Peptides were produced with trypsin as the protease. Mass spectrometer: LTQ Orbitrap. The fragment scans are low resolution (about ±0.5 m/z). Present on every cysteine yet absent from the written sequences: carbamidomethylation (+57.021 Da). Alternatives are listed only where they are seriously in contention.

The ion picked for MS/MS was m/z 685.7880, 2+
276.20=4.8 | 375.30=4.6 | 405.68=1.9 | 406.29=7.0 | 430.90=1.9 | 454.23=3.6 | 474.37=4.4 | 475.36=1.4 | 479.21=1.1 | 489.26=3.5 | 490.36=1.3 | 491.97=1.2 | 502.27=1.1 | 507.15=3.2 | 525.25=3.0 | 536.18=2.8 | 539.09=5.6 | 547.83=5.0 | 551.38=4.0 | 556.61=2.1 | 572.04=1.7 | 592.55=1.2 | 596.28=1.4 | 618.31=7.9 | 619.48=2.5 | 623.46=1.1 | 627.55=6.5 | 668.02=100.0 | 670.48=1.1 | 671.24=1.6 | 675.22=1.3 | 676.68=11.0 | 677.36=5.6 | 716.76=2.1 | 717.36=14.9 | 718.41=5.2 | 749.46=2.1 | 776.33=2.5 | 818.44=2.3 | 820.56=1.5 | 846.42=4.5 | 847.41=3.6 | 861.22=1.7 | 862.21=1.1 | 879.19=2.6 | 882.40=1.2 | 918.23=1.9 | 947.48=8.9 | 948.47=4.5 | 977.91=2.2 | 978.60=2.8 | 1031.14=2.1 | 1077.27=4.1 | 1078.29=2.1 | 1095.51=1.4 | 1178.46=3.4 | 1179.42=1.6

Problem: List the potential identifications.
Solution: EFM[+15.9949]TEY[+79.9663]VVTR (0.99)

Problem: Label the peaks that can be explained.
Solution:
276.20	y2
375.30	y3
406.29	b3-H2O
474.37	y4
475.36	y4 iso1
507.15	b4-H2O
525.25	b4
547.83	y8^2
676.68	prec-H2O^2
717.36	y5
718.41	y5 iso1
846.42	y6
947.48	y7
948.47	y7 iso1
1095.51	b8
1178.46	b9-H2O
1179.42	b9-H2O iso1

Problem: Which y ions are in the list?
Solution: y2, y3, y4, y5, y6, y7 and y8.

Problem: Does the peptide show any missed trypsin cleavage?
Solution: None.

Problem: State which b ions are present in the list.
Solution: b4 and b8.